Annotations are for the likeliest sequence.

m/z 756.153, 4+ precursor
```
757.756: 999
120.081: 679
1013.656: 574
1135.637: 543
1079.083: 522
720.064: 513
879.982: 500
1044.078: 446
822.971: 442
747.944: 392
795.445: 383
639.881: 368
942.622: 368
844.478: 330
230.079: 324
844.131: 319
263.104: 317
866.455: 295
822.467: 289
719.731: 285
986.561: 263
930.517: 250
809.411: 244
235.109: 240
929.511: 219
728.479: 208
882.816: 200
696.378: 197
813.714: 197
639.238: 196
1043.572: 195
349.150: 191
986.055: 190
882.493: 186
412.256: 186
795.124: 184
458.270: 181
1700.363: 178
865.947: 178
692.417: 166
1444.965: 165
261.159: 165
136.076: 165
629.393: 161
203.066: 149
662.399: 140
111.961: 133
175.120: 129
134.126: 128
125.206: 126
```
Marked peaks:
y1	175.120
y12^2+	639.881
y15^2+	822.467
y16^2+	879.982
y17^2+	929.511
y18^2+	986.055
y19^2+	1043.572
y20^2+	1079.083
y20^3+	719.731
y21^2+	1135.637
y22^3+	795.124
y23^3+	844.131
y24^3+	882.493
b3	230.079
b6	639.238
imm(F)	120.081
y20^3+ iso1	720.064
y15^2+ iso1	822.971
y18^2+ iso1	986.561
y19^2+ iso1	1044.078
Peptide: GGDFDFILADLVDHLDGRPVALPAGVWR [highly likely, 90%]
Formula: C139H209N37O39
Matched intensity: 47%
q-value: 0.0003

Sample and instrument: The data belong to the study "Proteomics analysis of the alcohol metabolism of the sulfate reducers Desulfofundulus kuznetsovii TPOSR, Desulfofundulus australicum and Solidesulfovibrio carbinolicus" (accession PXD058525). Proteolytic enzyme: trypsin. Instrument: Orbitrap Exploris 480, HCD.